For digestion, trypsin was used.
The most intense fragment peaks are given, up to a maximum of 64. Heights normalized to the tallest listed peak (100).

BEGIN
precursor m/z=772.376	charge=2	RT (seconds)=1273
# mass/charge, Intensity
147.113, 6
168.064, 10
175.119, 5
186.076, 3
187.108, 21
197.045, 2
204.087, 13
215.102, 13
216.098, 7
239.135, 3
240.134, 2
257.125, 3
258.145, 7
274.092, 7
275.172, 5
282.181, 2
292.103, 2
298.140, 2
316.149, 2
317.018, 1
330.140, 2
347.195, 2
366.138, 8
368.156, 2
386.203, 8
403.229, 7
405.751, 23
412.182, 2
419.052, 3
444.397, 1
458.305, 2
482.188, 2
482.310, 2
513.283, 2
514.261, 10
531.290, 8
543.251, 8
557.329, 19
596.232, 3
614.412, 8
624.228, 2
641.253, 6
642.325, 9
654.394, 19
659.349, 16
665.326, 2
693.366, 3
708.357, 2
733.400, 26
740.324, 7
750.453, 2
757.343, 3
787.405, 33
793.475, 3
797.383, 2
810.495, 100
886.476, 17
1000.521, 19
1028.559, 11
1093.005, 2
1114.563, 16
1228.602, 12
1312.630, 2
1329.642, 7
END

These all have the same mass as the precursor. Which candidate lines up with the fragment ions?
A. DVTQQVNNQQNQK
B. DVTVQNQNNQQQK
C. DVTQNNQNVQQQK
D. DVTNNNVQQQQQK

Option D.

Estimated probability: 99%
Assigned peaks: 147.113 = y1, 275.172 = y2, 403.229 = y3, 531.290 = y4, 659.349 = y5, 787.405 = y6, 886.476 = y7, 1000.521 = y8, 1114.563 = y9, 1228.602 = y10, 1329.642 = y11, 665.326 = y11^2+, 215.102 = b2, 316.149 = b3, 757.343 = b7, 258.145 = y2-NH3, 386.203 = y3-NH3, 514.261 = y4-NH3, 642.325 = y5-NH3, 1312.630 = y11-NH3, 298.140 = b3-H2O, 412.182 = b4-H2O, 641.253 = b6-NH3, 740.324 = b7-NH3, 187.108 = a2, 216.098 = internal-TN, 257.125 = internal-QQ, 330.140 = internal-TNN